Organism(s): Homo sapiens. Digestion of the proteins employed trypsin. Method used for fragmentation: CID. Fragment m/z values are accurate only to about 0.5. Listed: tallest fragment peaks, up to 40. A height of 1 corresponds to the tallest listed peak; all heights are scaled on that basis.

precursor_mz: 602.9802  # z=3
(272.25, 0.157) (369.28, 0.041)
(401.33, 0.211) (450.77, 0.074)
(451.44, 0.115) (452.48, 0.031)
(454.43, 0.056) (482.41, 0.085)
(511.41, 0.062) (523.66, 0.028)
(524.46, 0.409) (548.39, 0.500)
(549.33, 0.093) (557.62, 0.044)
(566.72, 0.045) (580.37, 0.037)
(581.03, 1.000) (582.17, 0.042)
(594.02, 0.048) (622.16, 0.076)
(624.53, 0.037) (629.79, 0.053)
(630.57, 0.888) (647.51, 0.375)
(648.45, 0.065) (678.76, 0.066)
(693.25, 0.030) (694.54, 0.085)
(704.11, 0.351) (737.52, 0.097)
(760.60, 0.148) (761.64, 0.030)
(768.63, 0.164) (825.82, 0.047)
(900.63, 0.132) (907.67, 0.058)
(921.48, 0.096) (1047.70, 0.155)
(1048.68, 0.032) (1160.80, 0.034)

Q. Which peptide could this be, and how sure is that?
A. [TMTpro]-DSTEYFIVFEPR
Probability correct: 99%

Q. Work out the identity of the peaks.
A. 272.25 [y2], 401.33 [y3], 454.43 [y7^2], 524.46 [b6^2], 548.39 [y4], 549.33 [y4+i], 580.37 [a3], 581.03 [b7^2], 630.57 [b8^2], 647.51 [y5], 648.45 [y5+i], 694.54 [y11^2], 704.11 [b9^2], 737.52 [b4], 760.60 [y6], 761.64 [y6+i], 768.63 [b10^2], 900.63 [b5], 907.67 [y7], 1047.70 [b6], 1048.68 [b6+i], 1160.80 [b7]